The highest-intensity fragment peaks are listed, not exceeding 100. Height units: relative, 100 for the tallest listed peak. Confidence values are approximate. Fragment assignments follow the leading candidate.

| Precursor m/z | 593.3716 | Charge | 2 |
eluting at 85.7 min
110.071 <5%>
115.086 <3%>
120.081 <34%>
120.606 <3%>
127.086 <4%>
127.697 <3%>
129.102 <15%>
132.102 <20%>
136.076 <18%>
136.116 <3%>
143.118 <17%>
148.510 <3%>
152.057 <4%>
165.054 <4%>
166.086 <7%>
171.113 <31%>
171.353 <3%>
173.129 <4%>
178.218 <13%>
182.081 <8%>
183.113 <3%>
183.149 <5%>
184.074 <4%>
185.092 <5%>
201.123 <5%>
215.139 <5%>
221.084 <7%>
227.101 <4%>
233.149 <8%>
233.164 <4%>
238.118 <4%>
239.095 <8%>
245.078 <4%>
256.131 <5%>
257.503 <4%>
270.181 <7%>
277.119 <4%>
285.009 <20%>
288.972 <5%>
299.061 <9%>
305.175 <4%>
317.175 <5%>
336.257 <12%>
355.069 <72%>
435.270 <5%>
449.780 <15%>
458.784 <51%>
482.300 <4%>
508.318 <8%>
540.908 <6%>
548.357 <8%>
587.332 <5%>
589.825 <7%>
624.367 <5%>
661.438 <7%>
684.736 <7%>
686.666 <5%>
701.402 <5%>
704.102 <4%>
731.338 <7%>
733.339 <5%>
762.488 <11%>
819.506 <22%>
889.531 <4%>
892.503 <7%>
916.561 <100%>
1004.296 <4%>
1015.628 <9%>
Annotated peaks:
ion	m/z
y3 +LFR	435.270
y4 +L	548.357
y5 +L	661.438
y6 +T	762.488
y7 +G	819.506
y8 +P	916.561
y8^2+	458.784
y9 +V	1015.628
y9^2+	508.318
b2 +AV	171.113
b3 +V	270.181
y8-H2O^2+	449.780
a2	143.118
internal TL	215.139
internal PGT-H2O	238.118
internal PGT	256.131
internal PGTLL	482.300
imm(F)	120.081
Candidate: AVVPGTLLLFR, high
Calculated monoisotopic mass: 1184.7281 Da
Mass error: +0.4 ppm

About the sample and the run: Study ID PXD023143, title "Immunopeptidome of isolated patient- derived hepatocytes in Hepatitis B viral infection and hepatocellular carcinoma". Species: Homo sapiens. Sample conditions: extract: HLA-I bound peptides (immunoprecipitation). Measurement was carried out with no protease digestion. Mass spectrometer: Orbitrap Fusion Lumos. Fragmentation method: HCD.